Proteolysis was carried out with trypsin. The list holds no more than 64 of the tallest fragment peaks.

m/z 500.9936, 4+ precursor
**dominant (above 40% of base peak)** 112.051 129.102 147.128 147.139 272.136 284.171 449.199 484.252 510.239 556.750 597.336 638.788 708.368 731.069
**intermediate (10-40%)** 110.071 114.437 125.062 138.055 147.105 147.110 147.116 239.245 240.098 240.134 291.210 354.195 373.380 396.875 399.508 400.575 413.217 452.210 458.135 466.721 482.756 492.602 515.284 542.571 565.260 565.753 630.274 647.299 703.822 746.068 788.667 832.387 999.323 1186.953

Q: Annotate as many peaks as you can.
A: 597.336: y5 | 638.788: b11++ | 484.252: y4 | 510.239: b9++ | 129.102: y1-H2O | 708.368: y6-NH3 | 284.171: y2 | 565.260: b10-H2O++ | 630.274: b11-NH3++ | 515.284: b4 | 147.110: y1 | 354.195: y6-H2O++ | 466.721: b8++ | 413.217: y3 | 110.071: H immonium | 565.753: b10-NH3++ | 240.134: b2-H2O

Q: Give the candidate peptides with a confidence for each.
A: KEEKQSSDSQEQLAEHK
Estimated confidence: 99%